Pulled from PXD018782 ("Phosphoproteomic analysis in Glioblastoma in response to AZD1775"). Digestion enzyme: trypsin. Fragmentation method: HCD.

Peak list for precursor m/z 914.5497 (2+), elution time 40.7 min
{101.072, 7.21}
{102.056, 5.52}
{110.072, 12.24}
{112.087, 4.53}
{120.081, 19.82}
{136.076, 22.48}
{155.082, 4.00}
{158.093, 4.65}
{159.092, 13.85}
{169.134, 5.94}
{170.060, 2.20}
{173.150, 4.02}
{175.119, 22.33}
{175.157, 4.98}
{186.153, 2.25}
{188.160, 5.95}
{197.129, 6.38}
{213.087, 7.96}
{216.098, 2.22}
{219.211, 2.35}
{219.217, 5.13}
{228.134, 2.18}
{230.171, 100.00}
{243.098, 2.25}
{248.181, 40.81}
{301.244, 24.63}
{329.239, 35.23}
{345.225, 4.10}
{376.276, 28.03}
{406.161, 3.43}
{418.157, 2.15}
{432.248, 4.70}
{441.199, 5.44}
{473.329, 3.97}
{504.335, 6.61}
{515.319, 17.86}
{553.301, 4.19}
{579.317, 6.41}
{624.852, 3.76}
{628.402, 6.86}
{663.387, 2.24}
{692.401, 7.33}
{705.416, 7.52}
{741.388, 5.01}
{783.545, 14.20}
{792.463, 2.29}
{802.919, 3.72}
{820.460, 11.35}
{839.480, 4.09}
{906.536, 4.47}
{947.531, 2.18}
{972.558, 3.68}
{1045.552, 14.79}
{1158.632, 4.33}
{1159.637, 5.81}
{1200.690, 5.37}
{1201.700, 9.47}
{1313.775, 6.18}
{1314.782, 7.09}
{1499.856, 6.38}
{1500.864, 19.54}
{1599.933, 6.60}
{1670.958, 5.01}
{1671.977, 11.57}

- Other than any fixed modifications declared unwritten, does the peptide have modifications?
  Yes, record a TMT 6/10/11-plex tag on the N-terminus.

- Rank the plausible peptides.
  {"(+229.16)-VWINTSDIILVGLR": "confident, 99%"}

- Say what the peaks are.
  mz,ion
112.087,imm(R-NH3)
158.093,y1-NH3
159.092,imm(W)
175.119,y1
230.171,whole tag
301.244,a1
329.239,b1
345.225,y3
418.157,NTSD internal
515.319,b2
628.402,b3
783.545,y7
1045.552,b7
1158.632,b8
1159.637,b8+i
1200.690,y11
1313.775,y12
1314.782,y12+i
1499.856,y13

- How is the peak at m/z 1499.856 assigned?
  The peak at m/z 1499.856 belongs to y13, i.e. the last 13 residues (WINTSDIILVGLR), charge 1+.

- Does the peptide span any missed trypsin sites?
  No missed cleavages.

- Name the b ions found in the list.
  b1, b2, b3, b7 and b8.

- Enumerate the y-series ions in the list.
  y1, y3, y7, y11, y12 and y13.